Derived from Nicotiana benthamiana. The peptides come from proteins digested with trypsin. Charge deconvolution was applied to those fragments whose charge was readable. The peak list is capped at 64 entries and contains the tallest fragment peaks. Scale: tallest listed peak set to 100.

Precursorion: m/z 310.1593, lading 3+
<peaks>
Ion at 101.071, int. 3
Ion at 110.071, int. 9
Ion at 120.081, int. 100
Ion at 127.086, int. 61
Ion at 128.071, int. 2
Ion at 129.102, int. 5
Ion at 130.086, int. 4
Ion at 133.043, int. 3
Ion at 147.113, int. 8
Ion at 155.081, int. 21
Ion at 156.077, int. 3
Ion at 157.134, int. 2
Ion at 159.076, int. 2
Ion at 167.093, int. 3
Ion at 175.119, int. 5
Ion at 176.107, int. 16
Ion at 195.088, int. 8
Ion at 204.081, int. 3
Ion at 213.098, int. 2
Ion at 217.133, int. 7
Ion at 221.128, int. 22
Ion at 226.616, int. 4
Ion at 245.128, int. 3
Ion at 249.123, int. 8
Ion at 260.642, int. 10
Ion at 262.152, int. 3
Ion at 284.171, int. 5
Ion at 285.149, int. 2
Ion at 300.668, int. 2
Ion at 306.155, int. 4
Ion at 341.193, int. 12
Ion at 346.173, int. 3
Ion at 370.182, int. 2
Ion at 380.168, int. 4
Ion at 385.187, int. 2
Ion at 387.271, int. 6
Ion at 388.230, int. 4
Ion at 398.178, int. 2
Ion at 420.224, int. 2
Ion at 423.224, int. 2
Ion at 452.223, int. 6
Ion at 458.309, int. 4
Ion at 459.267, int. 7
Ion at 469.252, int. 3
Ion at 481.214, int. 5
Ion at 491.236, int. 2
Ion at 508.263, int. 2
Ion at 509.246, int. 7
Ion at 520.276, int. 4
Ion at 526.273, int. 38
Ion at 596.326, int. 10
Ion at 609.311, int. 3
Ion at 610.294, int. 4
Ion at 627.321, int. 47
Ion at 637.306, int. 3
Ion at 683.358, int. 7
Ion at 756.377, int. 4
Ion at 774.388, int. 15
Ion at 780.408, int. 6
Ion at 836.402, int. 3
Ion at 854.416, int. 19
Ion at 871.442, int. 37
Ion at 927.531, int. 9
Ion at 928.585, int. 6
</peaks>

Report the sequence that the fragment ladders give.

From precursor m/z 310.1593 and charge 3+, the neutral mass comes to 927.456 Da.

y series | from C-terminus | start H2O + H+ (19.018):
y1 147.113: +128.095 = K
y2 284.171: +137.058 = H
y3 341.193: +57.022 = G
y4 469.252: +128.059 = Q
y5 526.273: +57.021 = G
y6 627.321: +101.048 = T
y7 774.388: +147.067 = F
y8 871.442: +97.054 = P
Between the last y ion and the whole peptide (MH+): 57.02 = G

Match = GPFTGQGHK, mass (calc.) = 927.456 Da.

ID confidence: very strong
Ion assignments: 101.071: imm Q, 110.071: imm H, 120.081: imm F, 127.086: a2, 129.102: y1-H2O, 130.086: y1-NH3, 147.113: y1, 155.081: b2, 159.076: int. TG, 167.093: int. GH-CO, 195.088: int. GH, 217.133: int. PF-CO, 221.128: int. FT-CO, 226.616: y4-NH3++, 245.128: int. PF, 249.123: int. FT, 284.171: y2, 341.193: y3, 346.173: int. PFT, 380.168: int. GQGH, 385.187: b4-H2O, 452.223: y4-NH3, 469.252: y4, 509.246: y5-NH3, 526.273: y5, 609.311: y6-H2O, 610.294: y6-NH3, 627.321: y6, 756.377: y7-H2O, 774.388: y7, 854.416: y8-NH3, 871.442: y8